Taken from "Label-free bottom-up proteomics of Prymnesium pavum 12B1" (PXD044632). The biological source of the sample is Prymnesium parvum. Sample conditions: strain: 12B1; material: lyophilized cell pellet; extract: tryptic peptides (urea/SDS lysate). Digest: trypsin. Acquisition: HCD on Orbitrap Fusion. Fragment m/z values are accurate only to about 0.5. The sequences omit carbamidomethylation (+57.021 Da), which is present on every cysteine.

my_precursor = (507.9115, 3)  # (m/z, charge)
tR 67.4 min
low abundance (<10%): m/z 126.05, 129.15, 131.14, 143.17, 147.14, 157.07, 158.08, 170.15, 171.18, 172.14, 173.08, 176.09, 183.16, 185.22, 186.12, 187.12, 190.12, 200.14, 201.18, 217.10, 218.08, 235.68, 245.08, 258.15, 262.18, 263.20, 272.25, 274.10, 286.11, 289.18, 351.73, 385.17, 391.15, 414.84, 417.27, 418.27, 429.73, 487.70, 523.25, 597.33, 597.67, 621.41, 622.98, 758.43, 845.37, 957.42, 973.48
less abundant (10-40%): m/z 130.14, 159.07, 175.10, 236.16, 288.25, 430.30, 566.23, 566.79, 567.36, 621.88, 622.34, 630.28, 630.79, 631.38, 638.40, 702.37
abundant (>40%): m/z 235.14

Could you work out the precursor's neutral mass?
1520.713 Da, obtained as 3 × (m/z − 1.00728).

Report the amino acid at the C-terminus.
Arginine, symbol R.

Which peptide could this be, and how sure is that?
- DFQSADAVRDELR [0.99]

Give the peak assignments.
158.08: y1-NH3+, 175.10: y1+, 235.14: a2+, 245.08: b2-H2O+, 263.20: b2+, 288.25: y2+, 391.15: b3+, 417.27: y3+, 429.73: y7++, 523.25: y9++, 566.79: y10++, 630.79: y11++

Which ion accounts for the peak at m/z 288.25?
m/z 288.25 corresponds to y2+, i.e. the last 2 residues (LR), charge 1+.